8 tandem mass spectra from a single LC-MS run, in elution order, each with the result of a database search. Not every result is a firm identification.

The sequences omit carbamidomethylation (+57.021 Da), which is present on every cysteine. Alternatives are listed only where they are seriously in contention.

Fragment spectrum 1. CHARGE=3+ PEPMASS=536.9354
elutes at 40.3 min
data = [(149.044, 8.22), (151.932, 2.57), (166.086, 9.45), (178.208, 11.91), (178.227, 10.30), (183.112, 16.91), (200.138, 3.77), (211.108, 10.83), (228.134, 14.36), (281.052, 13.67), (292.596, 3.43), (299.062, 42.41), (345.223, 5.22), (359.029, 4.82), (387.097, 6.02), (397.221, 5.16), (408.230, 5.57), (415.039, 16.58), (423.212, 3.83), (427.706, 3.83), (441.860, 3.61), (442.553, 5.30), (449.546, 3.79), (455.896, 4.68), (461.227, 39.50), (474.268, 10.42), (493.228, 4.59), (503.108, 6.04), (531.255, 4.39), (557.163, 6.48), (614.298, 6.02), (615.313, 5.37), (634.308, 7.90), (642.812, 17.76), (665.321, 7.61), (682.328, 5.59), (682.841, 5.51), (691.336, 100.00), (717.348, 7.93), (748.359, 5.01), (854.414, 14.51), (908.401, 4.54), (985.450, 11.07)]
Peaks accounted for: 200.138 [a2]; 211.108 [b2-NH3]; 228.134 [b2]; 345.223 [y3]; 397.221 [int. PGK(+114.04)]; 427.706 [y7++]; 461.227 [y11+++]; 474.268 [y4]; 493.228 [y8++]; 531.255 [parent-NH3+++]; 614.298 [y9++]; 634.308 [y10-NH3++]; 642.812 [y10++]; 665.321 [int. PGK(+114.04)MH]; 682.328 [y11-H2O++]; 691.336 [y11++]; 717.348 [y6]; 748.359 [y12++]; 854.414 [y7]; 985.450 [y8]
Likeliest peptide: LNPGK(+114.04)MHQDEGLR [confident]

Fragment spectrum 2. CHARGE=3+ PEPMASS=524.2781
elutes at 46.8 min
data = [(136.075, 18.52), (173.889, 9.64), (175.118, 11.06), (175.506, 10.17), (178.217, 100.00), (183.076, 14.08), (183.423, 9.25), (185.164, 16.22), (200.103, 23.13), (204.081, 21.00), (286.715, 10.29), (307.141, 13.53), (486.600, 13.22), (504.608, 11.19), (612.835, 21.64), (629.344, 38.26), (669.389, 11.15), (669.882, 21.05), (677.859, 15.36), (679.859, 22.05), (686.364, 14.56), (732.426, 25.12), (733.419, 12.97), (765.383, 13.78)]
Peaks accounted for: 175.118 [y1]; 183.076 [b2-NH3]; 200.103 [b2]; 629.344 [y10++]; 686.364 [y11++]; 732.426 [y6]
Likeliest peptide: AQNPDAK(+114.04)TTELIR [fairly confident]

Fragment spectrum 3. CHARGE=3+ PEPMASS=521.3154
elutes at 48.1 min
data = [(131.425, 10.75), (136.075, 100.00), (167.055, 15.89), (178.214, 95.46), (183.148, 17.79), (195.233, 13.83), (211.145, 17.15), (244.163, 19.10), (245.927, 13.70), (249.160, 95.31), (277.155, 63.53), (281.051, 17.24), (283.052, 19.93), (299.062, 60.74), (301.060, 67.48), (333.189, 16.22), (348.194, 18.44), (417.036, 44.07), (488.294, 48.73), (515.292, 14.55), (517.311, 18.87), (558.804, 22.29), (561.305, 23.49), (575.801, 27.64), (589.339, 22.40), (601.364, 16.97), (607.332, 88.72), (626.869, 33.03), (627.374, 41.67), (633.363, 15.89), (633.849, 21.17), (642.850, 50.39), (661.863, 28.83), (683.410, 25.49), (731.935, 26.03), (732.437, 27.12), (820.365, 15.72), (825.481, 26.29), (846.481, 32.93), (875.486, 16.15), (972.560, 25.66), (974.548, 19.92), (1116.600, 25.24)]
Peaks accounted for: 488.294 [y12+++]; 626.869 [y10++]; 627.374 [y10++ M+1]; 683.410 [y11++]; 731.935 [y12++]; 732.437 [y12++ M+1]; 825.481 [y6]
Likeliest peptide: VPLVAEKPLKEPK(+114.04) [tentative] / VPLVAEKPLK(+114.04)EPK [doubtful]
Positional isomers that this scan does not fully resolve.

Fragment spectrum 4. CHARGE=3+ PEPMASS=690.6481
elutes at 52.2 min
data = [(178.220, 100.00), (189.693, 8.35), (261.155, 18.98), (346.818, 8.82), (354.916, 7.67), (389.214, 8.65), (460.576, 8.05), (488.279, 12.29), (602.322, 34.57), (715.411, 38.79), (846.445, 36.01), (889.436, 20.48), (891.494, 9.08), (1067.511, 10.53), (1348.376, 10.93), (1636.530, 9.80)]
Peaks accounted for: 261.155 [y2]; 389.214 [y3]; 488.279 [y4]; 602.322 [y5]; 715.411 [y6]; 846.445 [y7]
Likeliest peptide: M(+15.99)SM(+15.99)K(+114.04)EVDEQMLNVQNK [fairly confident]

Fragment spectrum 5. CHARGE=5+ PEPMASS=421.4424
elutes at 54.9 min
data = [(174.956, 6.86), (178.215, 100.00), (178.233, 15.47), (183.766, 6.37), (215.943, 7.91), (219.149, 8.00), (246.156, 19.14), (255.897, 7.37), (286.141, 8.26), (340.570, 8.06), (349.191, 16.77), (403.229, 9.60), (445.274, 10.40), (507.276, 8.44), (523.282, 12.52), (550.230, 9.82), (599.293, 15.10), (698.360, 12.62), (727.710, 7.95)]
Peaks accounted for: 246.156 [y2]; 349.191 [y9+++]; 523.282 [y9++]; 599.293 [y5]; 698.360 [y6]
Likeliest peptide: K(+114.04)IFVGTKGIPHLVTHDAR [doubtful] / KIFVGTK(+114.04)GIPHLVTHDAR [doubtful]
Positional isomers that this scan does not fully resolve.

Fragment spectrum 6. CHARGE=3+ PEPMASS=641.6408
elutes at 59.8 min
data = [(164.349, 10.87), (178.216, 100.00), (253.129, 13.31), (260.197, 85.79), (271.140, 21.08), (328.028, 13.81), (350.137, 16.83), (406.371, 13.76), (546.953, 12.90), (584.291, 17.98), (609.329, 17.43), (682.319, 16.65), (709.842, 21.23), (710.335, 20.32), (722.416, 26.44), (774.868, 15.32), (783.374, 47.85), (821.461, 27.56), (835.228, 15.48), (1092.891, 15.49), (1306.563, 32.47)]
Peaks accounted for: 260.197 [y2]; 350.137 [int. YAD]; 609.329 [y5]; 709.842 [y12++]; 722.416 [y6]; 774.868 [y13-NH3++]; 783.374 [y13++]; 821.461 [y7]
Likeliest peptide: DK(+114.04)FNECGHVLYADIK [fairly confident]

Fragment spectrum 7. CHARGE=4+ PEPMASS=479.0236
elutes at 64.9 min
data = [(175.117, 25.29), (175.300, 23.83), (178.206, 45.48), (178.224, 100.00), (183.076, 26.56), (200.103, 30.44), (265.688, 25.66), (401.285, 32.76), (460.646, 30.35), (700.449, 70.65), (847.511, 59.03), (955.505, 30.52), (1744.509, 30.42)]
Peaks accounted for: 175.117 [y1]; 183.076 [b2-NH3]; 200.103 [b2]; 401.285 [y3]; 700.449 [y5]; 847.511 [y6]
Likeliest peptide: AQVARPGGDTIFGK(+114.04)IIR [fairly confident]

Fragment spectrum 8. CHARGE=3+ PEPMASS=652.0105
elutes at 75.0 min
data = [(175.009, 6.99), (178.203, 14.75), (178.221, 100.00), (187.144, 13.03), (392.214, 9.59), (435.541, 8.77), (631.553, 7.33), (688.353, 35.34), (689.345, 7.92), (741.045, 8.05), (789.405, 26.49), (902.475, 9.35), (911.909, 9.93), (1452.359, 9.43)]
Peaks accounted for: 688.353 [y6]; 789.405 [y7]; 902.475 [y8]
Likeliest peptide: LGTVYEK(+114.04)FITPEDLSK [tentative]

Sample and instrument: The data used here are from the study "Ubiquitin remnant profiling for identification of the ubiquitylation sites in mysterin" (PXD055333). The biological material was derived from Homo sapiens. Sample conditions: strain: HEK293T; material: cells; extract: K-ε-GG ubiquitin remnant peptide enrichment. Digest: trypsin. Acquisition: HCD on Orbitrap Fusion Lumos.